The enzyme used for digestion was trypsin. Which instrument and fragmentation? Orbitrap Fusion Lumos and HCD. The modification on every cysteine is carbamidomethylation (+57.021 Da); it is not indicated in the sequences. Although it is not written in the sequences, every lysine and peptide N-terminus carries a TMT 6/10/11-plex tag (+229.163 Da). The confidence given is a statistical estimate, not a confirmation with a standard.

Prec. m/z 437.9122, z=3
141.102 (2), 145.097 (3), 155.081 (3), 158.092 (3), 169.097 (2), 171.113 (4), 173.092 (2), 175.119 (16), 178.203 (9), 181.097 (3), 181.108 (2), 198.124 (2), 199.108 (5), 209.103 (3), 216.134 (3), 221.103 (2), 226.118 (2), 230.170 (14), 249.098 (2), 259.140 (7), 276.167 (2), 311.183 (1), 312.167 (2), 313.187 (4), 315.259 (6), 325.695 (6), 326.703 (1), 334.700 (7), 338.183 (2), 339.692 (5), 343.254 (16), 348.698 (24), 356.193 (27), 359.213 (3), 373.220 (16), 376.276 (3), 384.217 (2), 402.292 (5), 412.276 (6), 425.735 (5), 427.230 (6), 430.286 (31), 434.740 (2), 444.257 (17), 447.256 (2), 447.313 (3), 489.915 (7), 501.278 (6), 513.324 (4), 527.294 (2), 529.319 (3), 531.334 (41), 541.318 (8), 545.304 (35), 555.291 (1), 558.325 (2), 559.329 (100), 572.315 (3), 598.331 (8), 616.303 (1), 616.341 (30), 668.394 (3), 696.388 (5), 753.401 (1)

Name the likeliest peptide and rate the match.
LSEHATAPTR, confident

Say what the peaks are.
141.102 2 int(AP-CO)
145.097 3 int(AT-CO)
155.081 3 int(AT-H2O)
158.092 3 y1-NH3
169.097 2 int(AP)
171.113 4 int(PT-CO)
173.092 2 int(AT)
175.119 16 y1
178.203 9 ?
181.097 3 int(PT-H2O)
181.108 2 int(HA-CO)
198.124 2 ?
199.108 5 int(PT)
209.103 3 int(HA)
216.134 3 ?
221.103 2 ?
226.118 2 ?
230.170 14 whole tag
249.098 2 ?
259.140 7 y2-NH3
276.167 2 y2
311.183 1 ?
312.167 2 ?
313.187 4 ?
315.259 6 a1
325.695 6 ?
326.703 1 ?
334.700 7 ?
338.183 2 ?
339.692 5 b4-H2O(2+)
343.254 16 b1
348.698 24 b4(2+)
356.193 27 y3-NH3
359.213 3 ?
373.220 16 y3
376.276 3 ?
384.217 2 b5(2+)
402.292 5 a2
412.276 6 b2-H2O
425.735 5 b6-H2O(2+)
427.230 6 y4-NH3
430.286 31 b2
434.740 2 b6(2+)
444.257 17 y4
447.256 2 ?
447.313 3 ?
489.915 7 ?
501.278 6 ?
513.324 4 ?
527.294 2 y5-H2O
529.319 3 ?
531.334 41 a3
541.318 8 b3-H2O
545.304 35 y5
555.291 1 ?
558.325 2 ?
559.329 100 b3
572.315 3 ?
598.331 8 y6-H2O
616.303 1 ?
616.341 30 y6
668.394 3 a4
696.388 5 b4
753.401 1 y7

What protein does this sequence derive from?
Deoxyuridine 5'-triphosphate nucleotidohydrolase (Dut, Q9CQ43), residues 29 to 38.

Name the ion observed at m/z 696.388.
Assignment for m/z 696.388: b4, i.e. the first 4 residues (LSEH), charge 1+.

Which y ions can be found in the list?
y1, y2, y3, y4, y5, y6 and y7.